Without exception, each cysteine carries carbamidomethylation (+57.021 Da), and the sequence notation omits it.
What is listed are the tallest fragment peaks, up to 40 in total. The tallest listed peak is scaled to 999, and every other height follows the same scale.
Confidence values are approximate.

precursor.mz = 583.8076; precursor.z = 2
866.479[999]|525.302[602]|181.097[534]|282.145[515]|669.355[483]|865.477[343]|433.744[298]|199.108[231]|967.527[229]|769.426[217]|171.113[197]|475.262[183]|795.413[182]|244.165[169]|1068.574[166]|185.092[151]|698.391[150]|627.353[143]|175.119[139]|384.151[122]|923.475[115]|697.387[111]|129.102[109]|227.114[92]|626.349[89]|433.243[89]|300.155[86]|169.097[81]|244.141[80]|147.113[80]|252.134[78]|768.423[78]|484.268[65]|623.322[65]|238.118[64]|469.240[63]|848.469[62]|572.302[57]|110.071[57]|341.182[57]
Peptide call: SRQPFFTQR 0.90
PTMs: none
Theoretical neutral mass: 1165.5992 Da
Backbone bonds with an ion: 3 of 8
From protein: Laminin subunit alpha-4 (LAMA4, Q16363)
Measured neutral mass: 1165.601 Da
Fragment assignments:
y_1 +R	175.119
y_6	795.413
y_7 +Q	923.475
b_2 +SR	244.141
b_2-NH3	227.114
b_5-NH3^2	300.155

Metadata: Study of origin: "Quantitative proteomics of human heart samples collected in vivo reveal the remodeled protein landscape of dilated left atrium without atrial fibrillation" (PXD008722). The sample was taken from Homo sapiens. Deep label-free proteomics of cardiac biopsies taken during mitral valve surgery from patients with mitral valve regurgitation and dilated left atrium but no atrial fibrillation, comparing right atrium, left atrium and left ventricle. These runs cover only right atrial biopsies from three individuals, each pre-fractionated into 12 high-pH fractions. Sample conditions: material: right atrium biopsy; clinical group: mitral valve regurgitation; fraction: 10. Protease for the digest: trypsin. The fragmentation method was HCD, and the measurements were made on Q Exactive.